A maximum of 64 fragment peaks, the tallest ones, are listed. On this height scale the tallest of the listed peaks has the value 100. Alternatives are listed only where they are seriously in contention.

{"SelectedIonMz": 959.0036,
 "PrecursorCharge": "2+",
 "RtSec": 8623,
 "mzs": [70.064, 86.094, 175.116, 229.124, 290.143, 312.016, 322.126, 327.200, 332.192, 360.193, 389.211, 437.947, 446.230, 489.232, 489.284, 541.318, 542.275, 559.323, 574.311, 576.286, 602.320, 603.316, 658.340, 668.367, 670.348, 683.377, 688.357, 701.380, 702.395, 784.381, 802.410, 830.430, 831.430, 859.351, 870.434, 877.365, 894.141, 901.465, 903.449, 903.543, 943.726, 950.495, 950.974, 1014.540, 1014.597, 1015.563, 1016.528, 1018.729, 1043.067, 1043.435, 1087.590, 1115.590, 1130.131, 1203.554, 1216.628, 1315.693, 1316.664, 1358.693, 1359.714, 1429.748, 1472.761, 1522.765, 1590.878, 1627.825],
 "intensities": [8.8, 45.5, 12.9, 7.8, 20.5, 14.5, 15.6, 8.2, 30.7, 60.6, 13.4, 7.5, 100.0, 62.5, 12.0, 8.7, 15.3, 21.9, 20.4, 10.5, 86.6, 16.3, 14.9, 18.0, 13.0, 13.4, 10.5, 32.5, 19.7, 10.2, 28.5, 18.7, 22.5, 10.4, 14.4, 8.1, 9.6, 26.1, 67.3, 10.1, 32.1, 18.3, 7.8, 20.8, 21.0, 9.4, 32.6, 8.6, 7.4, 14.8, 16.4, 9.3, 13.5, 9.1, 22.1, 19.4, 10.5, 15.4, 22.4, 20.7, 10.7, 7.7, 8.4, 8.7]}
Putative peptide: (+27.99)-FALEIVEAITNEIGVDR
P(correct): 90%
Not ruled out: none
Modifications: formylation on the N-terminus
Precursor error: +1.8 ppm
Share of listed intensity explained: 65%
Cleavages seen: 14 of 16
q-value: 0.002
Source protein: Putative 12-oxophytodienoate reductase 11 (L484_014299, W9S0R4)
Location: 215-231
Neutral mass: 1915.993 Da
Order not shown by the fragments: F1-L3
Marked peaks:
mz,ion
175.116,y1
290.143,y2
389.211,y3
446.230,y4
559.323,y5
688.357,y6
802.410,y7
903.449,y8
1016.528,y9
1087.590,y10
1216.628,y11
1315.693,y12
658.340,y12++
360.193,b3
489.232,b4
602.320,b5
701.380,b6
830.430,b7
901.465,b8
1014.540,b9
1115.590,b10
1358.693,b12
541.318,y5-H2O
670.348,y6-H2O
784.381,y7-H2O
683.377,b6-H2O
332.192,a3
950.495,precursor-NH3++
86.094,imm L/I

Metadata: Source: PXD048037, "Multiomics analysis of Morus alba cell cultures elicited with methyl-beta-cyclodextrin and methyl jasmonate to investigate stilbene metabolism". Derived from Morus alba. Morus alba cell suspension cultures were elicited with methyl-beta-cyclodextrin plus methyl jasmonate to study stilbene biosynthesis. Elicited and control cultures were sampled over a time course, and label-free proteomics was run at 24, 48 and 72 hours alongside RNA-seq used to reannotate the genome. The proteins had been digested by trypsin. Run on 6550 iFunnel Q-TOF LC/MS, fragmented with CID.